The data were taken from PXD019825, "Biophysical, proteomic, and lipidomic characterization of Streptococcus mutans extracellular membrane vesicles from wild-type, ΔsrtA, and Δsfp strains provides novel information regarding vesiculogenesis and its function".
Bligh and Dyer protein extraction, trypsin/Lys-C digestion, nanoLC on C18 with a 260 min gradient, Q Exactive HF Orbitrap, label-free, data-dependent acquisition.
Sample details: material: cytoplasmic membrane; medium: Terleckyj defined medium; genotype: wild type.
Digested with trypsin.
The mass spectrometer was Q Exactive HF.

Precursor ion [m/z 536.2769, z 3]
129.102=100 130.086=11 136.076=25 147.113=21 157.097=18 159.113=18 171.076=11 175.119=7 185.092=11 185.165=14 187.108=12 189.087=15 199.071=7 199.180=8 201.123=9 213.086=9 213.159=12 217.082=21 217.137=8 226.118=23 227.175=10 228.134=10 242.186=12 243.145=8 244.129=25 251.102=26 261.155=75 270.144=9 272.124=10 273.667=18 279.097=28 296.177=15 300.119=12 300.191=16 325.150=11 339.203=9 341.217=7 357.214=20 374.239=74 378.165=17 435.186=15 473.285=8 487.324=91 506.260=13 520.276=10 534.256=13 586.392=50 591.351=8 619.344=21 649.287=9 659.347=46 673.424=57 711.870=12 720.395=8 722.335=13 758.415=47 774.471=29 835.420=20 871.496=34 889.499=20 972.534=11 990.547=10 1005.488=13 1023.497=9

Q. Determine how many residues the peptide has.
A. Peptide length = 15 residues.

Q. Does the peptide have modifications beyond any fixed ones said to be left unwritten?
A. Negative.

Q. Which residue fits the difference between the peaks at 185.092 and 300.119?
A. The gap is 115.027, which matches aspartate (D), residue mass 115.027.

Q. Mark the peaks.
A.
y1 +R	175.119
y4 +NIA	473.285
y6 +GE	659.347
y7 +V	758.415
y8 +L	871.496
y13²⁺	711.870
b2 +SP	185.092
b3 +D	300.119
y9-H2O	990.547
a2	157.097
a3	272.124

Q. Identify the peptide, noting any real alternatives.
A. SPDLDAHLVGENIAR 0.99
Likely also present: IKDYVTDTSVILNK, charge 3, m/z 536.97; its peaks: y1 147.113, b2 242.186, y2 261.155, b3 357.214, y3 374.239, y4 487.324, b4 520.276, y5 586.392, b5 619.344, y6 673.424, b6 720.395, y7 774.471, b7 835.420, y8 889.499, b9 1023.497